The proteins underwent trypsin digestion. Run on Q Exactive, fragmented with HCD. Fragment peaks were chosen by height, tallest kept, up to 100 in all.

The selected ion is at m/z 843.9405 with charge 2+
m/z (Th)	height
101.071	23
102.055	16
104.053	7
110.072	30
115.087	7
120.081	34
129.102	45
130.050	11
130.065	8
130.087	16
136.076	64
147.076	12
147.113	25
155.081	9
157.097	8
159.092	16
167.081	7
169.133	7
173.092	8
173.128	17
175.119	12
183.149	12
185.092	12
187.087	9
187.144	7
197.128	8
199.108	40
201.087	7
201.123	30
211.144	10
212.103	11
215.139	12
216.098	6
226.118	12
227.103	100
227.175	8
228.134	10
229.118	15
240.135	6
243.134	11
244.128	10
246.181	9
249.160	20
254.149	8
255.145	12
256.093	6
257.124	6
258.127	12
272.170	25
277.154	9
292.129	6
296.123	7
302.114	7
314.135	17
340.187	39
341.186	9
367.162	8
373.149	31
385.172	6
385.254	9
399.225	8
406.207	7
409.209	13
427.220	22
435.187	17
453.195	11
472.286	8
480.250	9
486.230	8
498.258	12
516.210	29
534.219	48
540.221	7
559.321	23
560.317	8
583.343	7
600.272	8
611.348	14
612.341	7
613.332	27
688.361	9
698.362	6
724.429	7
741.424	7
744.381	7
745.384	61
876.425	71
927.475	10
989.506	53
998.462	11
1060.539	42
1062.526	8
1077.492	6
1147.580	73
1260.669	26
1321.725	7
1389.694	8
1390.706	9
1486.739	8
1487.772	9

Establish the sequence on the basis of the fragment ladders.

The precursor ion at m/z 843.9405 carries charge 2+, so its neutral mass is 1685.866 Da.

Reading from the C-terminal end, the y series starts at water plus a proton (19.018):
y1 175.119: +156.101 = R
y2 272.170: +97.051 = P
y3 385.254: +113.084 = L/I
y4 472.286: +87.032 = S
y5 559.321: +87.035 = S
y6 688.361: +129.040 = E
y7 745.384: +57.023 = G
y8 876.425: +131.041 = M
y9 989.506: +113.081 = L/I
y10 1060.539: +71.033 = A
y11 1147.580: +87.041 = S
y12 1260.669: +113.089 = L/I
y13 1389.694: +129.025 = E
y14 1486.739: +97.045 = P
Subtract the last y ion from the whole peptide (MH+): 200.13 = possibly L/I + S, or T + V

Beginning at a proton (1.007), read the b ions from the N-terminus:
b2 201.123: +200.116 = possibly L/I + S, or T + V
b4 427.220: +226.097 = possibly E + P
b(n) 698.362: +271.142 = possibly D + R

That gives [gap 200.116]PELSALMGESSLPR; these steps do not settle the rest. L is written for L/I.

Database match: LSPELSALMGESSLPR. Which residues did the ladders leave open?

- LS: calculated 200.116, observed 200.116
Calculated mass 1685.866 Da; observed 1685.866 Da.

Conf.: 0.99
Annotated peaks:
imm E: 102.055
imm M: 104.053
a2: 173.128
y1: 175.119
b2: 201.123
y2-NH3: 255.145
y2: 272.170
internal SPE-H2O: 296.123
internal SPE: 314.135
internal PEL: 340.187
y3: 385.254
a4: 399.225
b4-H2O: 409.209
b4: 427.220
y4: 472.286
internal PELSA: 498.258
y5: 559.321
y6: 688.361
b7: 698.362
y7: 745.384
y8: 876.425
y9: 989.506
y10: 1060.539
y11: 1147.580
y12: 1260.669
y13: 1389.694
y13 isotope: 1390.706
y14: 1486.739